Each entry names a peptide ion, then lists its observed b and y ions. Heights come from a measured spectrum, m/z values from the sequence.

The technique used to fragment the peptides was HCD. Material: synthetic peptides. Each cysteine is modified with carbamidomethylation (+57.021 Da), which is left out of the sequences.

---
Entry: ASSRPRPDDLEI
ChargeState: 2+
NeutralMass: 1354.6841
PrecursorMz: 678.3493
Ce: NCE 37
mz_values: [132.102, 159.076, 328.185, 402.210, 434.225, 491.739, 548.281, 599.315, 604.282, 612.802, 655.363, 701.335, 954.489]
intensity_values: [7, 6, 7, 13, 63, 100, 6, 6, 2, 25, 5, 2, 18]
ion: ["y1", "b2", "b6^2+", "b4", "b8^2+", "b9^2+", "b10^2+", "y10^2+", "y5", "b11^2+", "b6", "y6", "y8"]

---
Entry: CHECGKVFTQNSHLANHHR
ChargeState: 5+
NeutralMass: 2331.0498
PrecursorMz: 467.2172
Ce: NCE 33
mz_values: [156.593, 175.119, 225.122, 298.097, 312.178, 374.204, 427.139, 442.734, 449.237, 486.250, 543.271, 563.280, 634.317, 644.192, 657.824, 731.358, 747.401, 772.286]
intensity_values: [9, 97, 11, 53, 72, 26, 13, 12, 9, 7, 32, 25, 100, 27, 36, 23, 47, 14]
ion: ["y2^2+", "y1", "y3^2+", "b2", "y2", "y6^2+", "b3", "y7^2+", "y3", "y8^2+", "y9^2+", "y4", "y5", "b5", "y11^2+", "y12^2+", "y6", "b6"]

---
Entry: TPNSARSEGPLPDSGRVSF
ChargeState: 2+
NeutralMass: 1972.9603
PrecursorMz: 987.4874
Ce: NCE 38
mz_values: [166.086, 199.108, 253.118, 313.151, 400.183, 471.220, 499.239, 508.288, 555.781, 565.309, 627.321, 652.341, 714.353, 767.368, 787.900, 811.898, 831.416, 843.396, 861.432, 864.421, 888.437, 900.417, 904.948, 936.964, 997.470, 1074.558, 1110.554, 1131.579, 1207.607, 1260.622, 1322.634, 1347.654, 1409.666]
intensity_values: [5, 7, 8, 3, 3, 8, 2, 2, 1, 5, 5, 100, 3, 4, 3, 9, 5, 12, 3, 21, 2, 4, 4, 7, 1, 11, 15, 28, 2, 6, 26, 13, 1]
ion: ["y1", "b2", "y2", "b3", "b4", "b5", "b10^2+", "y4", "b11^2+", "y5", "b6", "y6", "b7", "y7", "y15^2+", "b16^2+", "y16^2+", "b8", "b17^2+", "y8", "y17^2+", "b9", "b18^2+", "y18^2+", "b10", "y10", "b11", "y11", "b12", "y12", "b13", "y13", "b14"]

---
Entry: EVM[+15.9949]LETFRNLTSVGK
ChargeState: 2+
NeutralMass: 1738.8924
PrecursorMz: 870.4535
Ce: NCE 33
mz_values: [147.113, 204.134, 229.118, 303.203, 376.154, 390.235, 489.238, 491.282, 561.817, 604.366, 618.280, 625.316, 626.338, 675.840, 682.880, 718.409, 756.398, 805.932, 874.510, 1021.579, 1122.627, 1136.541, 1249.625, 1251.669, 1350.672, 1364.753, 1437.704, 1511.789, 1536.773, 1593.794]
intensity_values: [20, 100, 19, 34, 30, 37, 4, 21, 4, 4, 4, 6, 6, 3, 4, 4, 18, 7, 7, 11, 34, 5, 8, 35, 11, 27, 12, 5, 15, 7]
ion: ["y1", "y2", "b2", "y3", "b3", "y4", "b4", "y5", "y10^2+", "y6", "b5", "b10^2+", "y11^2+", "b11^2+", "y12^2+", "y7", "y13^2+", "y14^2+", "y8", "y9", "y10", "b9", "b10", "y11", "b11", "y12", "b12", "y13", "b13", "b14"]

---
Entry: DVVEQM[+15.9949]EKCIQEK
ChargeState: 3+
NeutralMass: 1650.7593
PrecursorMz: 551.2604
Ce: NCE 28
mz_values: [147.113, 215.103, 276.155, 314.171, 403.215, 404.214, 517.298, 541.254, 605.284, 669.805, 677.329, 719.339, 805.424, 934.466, 1081.502]
intensity_values: [5, 22, 3, 3, 1, 2, 1, 3, 10, 35, 3, 100, 2, 1, 1]
ion: ["y1", "b2", "y2", "b3", "y6^2+", "y3", "y4", "y8^2+", "y9^2+", "y10^2+", "y5", "y11^2+", "y6", "y7", "y8"]

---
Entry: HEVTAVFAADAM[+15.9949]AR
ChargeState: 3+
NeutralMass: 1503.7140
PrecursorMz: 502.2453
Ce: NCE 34
mz_values: [175.119, 232.618, 246.156, 267.109, 290.131, 319.169, 325.650, 366.177, 392.703, 393.191, 428.222, 434.703, 464.229, 467.225, 521.254, 538.262, 579.255, 630.290, 637.330, 650.293, 721.330, 784.399, 855.436, 868.398]
intensity_values: [9, 1, 5, 22, 1, 3, 2, 12, 4, 8, 2, 1, 30, 5, 6, 61, 47, 3, 100, 52, 29, 22, 3, 8]
ion: ["y1", "y4^2+", "y2", "b2", "y5^2+", "b6^2+", "y6^2+", "b3", "b7^2+", "y3", "b8^2+", "y8^2+", "y4", "b4", "b10^2+", "b5", "y5", "b12^2+", "b6", "y6", "y7", "b7", "b8", "y8"]